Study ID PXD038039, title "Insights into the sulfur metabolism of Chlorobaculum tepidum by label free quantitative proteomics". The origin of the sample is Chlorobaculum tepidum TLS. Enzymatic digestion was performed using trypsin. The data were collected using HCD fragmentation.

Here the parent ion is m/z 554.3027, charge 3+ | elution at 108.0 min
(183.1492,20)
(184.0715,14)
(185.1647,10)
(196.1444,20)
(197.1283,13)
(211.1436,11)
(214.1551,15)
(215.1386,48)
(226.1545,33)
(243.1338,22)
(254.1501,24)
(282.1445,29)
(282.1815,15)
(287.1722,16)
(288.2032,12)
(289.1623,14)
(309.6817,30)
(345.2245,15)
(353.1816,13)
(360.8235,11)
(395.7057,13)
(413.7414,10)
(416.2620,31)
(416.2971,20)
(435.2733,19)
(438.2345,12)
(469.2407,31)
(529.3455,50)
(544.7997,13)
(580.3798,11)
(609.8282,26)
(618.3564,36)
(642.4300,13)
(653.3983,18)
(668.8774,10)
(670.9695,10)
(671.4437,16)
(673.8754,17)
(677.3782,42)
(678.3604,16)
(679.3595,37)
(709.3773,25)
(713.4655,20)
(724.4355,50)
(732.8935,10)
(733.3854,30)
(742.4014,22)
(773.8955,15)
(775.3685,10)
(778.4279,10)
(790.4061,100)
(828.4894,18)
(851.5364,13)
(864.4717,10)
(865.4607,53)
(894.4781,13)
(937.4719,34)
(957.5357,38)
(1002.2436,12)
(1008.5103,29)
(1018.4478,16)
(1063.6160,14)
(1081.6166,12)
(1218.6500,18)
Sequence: GSGLKPIAFGDSDKLR - 99%
Intensity explained: 35%; Backbone bonds with an ion: 9 of 15; From protein: Serine protease (CT1447, Q8KCH4); Protein positions: 182-197; Stretches of unproven order: G1-L4, P6-I7, S12-D13, L15-R16
Ion assignments: 184.0715 [b3-H2O], 282.1815 [PIA internal], 288.2032 [y2], 309.6817 [y5^2], 395.7057 [y7^2], 416.2971 [y3], 469.2407 [y8^2], 609.8282 [y11^2], 618.3564 [y5], 653.3983 [b7], 673.8754 [y12^2], 724.4355 [b8], 733.3854 [y6], 790.4061 [y7], 937.4719 [y8], 1008.5103 [y9], 1218.6500 [y11]